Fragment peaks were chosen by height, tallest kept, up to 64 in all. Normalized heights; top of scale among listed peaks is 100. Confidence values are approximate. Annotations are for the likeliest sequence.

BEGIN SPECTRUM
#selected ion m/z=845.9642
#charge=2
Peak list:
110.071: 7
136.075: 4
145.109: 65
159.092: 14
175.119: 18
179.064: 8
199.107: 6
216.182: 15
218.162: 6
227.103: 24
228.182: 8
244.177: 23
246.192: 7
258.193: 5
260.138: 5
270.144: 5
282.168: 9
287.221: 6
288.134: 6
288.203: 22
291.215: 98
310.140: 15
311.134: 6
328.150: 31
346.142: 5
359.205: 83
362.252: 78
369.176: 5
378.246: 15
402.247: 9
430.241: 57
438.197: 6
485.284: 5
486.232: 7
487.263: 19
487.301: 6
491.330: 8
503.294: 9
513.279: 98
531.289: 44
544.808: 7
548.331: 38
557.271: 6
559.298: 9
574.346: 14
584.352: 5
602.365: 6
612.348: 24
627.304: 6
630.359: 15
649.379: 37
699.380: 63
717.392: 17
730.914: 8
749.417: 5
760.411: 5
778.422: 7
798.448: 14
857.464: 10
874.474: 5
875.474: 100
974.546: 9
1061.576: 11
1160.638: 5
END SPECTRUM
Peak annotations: 291.215 = y(1) +K[iTRAQ4plex] | 362.252 = y(2) +A | 548.331 = y(3) +W | 649.379 = y(4) +T | 778.422 = y(5) +E | 875.474 = y(6) +P | 974.546 = y(7) +V | 1061.576 = y(8) +S | 1160.638 = y(9) +V | 244.177 = b(1) +[iTRAQ4plex]-V | 359.205 = b(2) +D | 430.241 = b(3) +A | 531.289 = b(4) +T | 630.359 = b(5) +V | 717.392 = b(6) +S | 760.411 = y(5)-H2O | 857.464 = y(6)-H2O | 513.279 = b(4)-H2O | 612.348 = b(5)-H2O | 699.380 = b(6)-H2O | 798.448 = b(7)-H2O | 216.182 = a(1) | 402.247 = a(3) | 503.294 = a(4) | 602.365 = a(5) | 199.107 = internal PE-CO | 227.103 = internal PE | 260.138 = internal TW-CO | 288.134 = internal TW | 310.140 = internal PET-H2O | 328.150 = internal PET | 159.092 = immonium W | 145.109 = cleaved tag
Top candidate: [iTRAQ4plex]-VDATVSVPETWAK[iTRAQ4plex] (confident, 99%)
Formula: C71[13C]6H123N17[15N]2O23
Theoretical neutral mass: 1689.9181 Da
Precursor mass error: -2.5 ppm
Explained intensity: 81%
Bond coverage: 12 of 12
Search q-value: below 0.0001
Source protein: Tektin-3 (Tekt3, Q6X6Z7)
Species: Mus musculus

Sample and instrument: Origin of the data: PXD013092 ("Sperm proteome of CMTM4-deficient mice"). The sample material stems from Mus musculus. Sample details: material: sperm; itraq mix: Cmtm4 knockout and wild type. enzyme=trypsin. For these measurements the instrument was Q Exactive.